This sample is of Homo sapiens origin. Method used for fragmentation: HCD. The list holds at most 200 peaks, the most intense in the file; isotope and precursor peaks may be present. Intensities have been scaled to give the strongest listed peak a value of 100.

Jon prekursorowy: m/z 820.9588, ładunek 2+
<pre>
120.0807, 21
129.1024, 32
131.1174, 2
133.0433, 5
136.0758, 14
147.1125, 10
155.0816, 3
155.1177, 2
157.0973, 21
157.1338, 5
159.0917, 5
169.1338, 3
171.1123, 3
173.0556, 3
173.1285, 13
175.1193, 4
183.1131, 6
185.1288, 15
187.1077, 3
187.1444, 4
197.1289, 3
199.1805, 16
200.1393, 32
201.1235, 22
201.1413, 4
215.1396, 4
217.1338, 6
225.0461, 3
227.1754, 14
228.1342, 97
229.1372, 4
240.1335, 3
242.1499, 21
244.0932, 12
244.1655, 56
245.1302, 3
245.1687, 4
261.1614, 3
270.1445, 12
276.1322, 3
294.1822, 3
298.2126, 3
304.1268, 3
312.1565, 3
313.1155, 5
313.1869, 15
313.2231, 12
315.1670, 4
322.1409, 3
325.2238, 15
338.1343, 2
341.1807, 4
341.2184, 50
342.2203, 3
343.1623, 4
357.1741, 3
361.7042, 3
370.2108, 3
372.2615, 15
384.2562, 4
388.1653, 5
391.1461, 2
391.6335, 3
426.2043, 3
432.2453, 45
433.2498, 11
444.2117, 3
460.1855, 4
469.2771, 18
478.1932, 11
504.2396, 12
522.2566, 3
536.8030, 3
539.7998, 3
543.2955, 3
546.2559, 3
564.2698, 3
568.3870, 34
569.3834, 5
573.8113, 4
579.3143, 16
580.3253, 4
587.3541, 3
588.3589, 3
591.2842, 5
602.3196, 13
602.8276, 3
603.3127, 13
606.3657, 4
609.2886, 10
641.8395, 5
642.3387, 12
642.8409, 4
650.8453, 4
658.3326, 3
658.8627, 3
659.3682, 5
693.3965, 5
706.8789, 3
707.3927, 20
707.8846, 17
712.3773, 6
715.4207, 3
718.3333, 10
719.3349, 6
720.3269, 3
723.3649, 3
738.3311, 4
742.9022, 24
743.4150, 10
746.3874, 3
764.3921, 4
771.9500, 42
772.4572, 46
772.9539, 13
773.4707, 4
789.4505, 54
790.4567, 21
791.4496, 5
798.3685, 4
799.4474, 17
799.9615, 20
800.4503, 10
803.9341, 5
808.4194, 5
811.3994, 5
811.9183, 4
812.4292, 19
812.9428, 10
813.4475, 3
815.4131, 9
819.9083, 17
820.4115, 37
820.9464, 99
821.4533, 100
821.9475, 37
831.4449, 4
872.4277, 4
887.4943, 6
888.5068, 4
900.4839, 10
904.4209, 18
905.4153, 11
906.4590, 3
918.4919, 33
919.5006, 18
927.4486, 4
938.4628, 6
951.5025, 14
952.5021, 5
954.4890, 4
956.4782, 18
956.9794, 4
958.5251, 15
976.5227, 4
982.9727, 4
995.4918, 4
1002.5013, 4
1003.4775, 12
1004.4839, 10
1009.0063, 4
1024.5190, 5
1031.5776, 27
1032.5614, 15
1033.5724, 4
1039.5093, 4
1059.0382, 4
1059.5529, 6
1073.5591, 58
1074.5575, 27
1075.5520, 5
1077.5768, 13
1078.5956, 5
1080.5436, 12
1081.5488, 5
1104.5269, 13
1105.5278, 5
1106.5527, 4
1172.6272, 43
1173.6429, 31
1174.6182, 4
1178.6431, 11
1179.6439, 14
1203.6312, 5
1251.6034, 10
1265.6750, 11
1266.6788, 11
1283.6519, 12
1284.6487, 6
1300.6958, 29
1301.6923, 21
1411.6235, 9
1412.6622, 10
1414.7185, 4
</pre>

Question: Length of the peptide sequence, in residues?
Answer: Its length is 15 residues.

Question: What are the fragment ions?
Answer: b2 = 228.1342, y10 = 1073.5591, y2 = 244.1655, b3 = 341.2184, y7 = 772.4572, y11 = 1172.6272, y5 = 568.3870, a2 = 200.1393, a1 = 129.1024, y12 = 1300.6958, y10 13C = 1074.5575, y14(2+) = 742.9022, b1 = 157.0973, int(LQ) = 242.1499, imm. F = 120.0807, y12 13C = 1301.6923, y13(2+) = 707.3927, precursor-NH3(2+) = 812.4292, b4 = 469.2771, int(PVK) = 325.2238, int(ALQ) = 313.1869, y9 = 958.5251, y3 = 372.2615, int(AL) = 185.1288, int(ADG) = 244.0932, y12-NH3 = 1283.6519, y12-NH3(2+) = 642.3387, a3 = 313.2231, y1 = 147.1125, y8 = 887.4943, y12-NH3 13C = 1284.6487, int(FP-CO) = 217.1338, int(AL-CO) = 157.1338, y12-H2O(2+) = 641.8395, y10 13C2 = 1075.5520, y12-NH3(2+) 13C = 642.8409, a2 13C = 201.1413, y2 13C = 245.1687, int(QVD) = 343.1623, b2 13C = 229.1372, y12(2+) = 650.8453, int(FP) = 245.1302, int(DG) = 173.0556, int(PV) = 197.1289, int(PV-CO) = 169.1338, b3 13C = 342.2203

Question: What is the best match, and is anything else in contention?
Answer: [+43.0058]-LALQVDADGFPVKPK
Posterior probability: 0.90

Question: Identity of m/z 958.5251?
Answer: The signal at m/z 958.5251 is annotated y9: the last 9 residues (ADGFPVKPK), charge 1+.

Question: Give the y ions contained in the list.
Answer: y1, y2, y3, y5, y7, y8, y9, y10, y11, y12, y13 and y14.